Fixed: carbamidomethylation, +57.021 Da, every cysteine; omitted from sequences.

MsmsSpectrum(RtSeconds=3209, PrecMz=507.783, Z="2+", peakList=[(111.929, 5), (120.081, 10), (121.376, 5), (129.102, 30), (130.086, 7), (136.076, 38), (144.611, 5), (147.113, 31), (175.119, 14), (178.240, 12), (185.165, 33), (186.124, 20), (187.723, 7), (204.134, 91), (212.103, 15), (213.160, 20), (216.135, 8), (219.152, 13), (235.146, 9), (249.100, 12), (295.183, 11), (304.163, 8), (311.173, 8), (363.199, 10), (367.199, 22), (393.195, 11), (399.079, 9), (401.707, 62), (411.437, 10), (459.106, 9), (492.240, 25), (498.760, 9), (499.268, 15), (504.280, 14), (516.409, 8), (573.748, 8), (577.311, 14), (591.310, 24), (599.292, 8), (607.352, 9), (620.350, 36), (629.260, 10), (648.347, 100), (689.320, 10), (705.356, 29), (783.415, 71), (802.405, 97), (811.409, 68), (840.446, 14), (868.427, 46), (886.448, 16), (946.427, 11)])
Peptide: IVPNVETSR
Match confidence: very high, 99%
Other candidates: nothing close
PTMs: none
Monoisotopic mass: 1013.5506 Da
Matched intensity: 30%
Bond coverage: 6 of 8
Source protein: Mesocentin (dig-1, Q09165)
Residues: 12344-12352
Residues whose order the peaks leave open: I1-V2, T7-S8
Fragment annotation:
* 802.405 = y7
* 401.707 = y7(2+)
* 185.165 = a2
* 705.356 = y6
* 492.240 = y4
* 591.310 = y5
* 213.160 = b2
* 499.268 = precursor-NH3(2+)
* 840.446 = b8
* 175.119 = y1
* 393.195 = y7-NH3(2+)
* 363.199 = y3
* 311.173 = int. VPN
Apparently also in the isolation window: RVSFSAYGK/2 at m/z 507.77, with y1 147.113, y2 204.134, y3 367.199, b5 577.311, b6 648.347, b7 811.409, b8 868.427

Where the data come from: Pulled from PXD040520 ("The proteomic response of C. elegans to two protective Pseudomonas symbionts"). The sample was obtained from Caenorhabditis elegans. The sample: material: whole body; genotype: wild type; treatment: Pseudomonas lurida MYb11; time: 12 h post L4 (young adult); medium: peptone-free medium plates. Proteins were digested with trypsin. Instrument = Orbitrap Fusion Lumos; fragmentation = HCD.